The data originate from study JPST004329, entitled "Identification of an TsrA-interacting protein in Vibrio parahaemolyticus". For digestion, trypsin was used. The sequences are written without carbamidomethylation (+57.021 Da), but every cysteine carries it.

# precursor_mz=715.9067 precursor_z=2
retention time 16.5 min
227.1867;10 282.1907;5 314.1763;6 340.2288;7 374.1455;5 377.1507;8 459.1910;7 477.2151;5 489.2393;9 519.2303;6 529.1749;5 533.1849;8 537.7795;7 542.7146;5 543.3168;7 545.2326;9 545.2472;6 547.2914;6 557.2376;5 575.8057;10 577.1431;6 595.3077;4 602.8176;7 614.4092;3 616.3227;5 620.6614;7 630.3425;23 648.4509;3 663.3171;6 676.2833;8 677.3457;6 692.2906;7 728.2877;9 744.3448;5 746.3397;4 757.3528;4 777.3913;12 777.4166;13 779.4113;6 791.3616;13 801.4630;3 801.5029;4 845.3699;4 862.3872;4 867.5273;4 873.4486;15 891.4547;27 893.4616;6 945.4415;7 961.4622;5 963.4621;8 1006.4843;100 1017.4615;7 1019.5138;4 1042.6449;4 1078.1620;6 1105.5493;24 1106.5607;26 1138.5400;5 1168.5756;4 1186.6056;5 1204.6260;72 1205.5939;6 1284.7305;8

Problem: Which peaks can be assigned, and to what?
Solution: y5 543.3168 | y6 +S 630.3425 | y7 +F 777.4166 | y8 +N 891.4547 | y9 +D 1006.4843 | y10 +V 1105.5493 | y11 +V 1204.6260 | y11(2+) 602.8176 | b7 801.4630 | y8-H2O 873.4486 | y11-H2O 1186.6056 | y10 M+1 1106.5607

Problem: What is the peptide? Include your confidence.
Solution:
- LIVVDNFSVEAPK	0.99

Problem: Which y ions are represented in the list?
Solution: y5, y6, y7, y8, y9, y10 and y11.

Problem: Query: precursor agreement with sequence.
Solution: The calculated m/z equals 715.8981; accordingly, the error equals +12.0 ppm.

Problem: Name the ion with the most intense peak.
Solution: What appears at m/z 1006.4843 is y9, namely the last 9 residues (DNFSVEAPK), charge 1+.

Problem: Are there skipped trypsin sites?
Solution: No.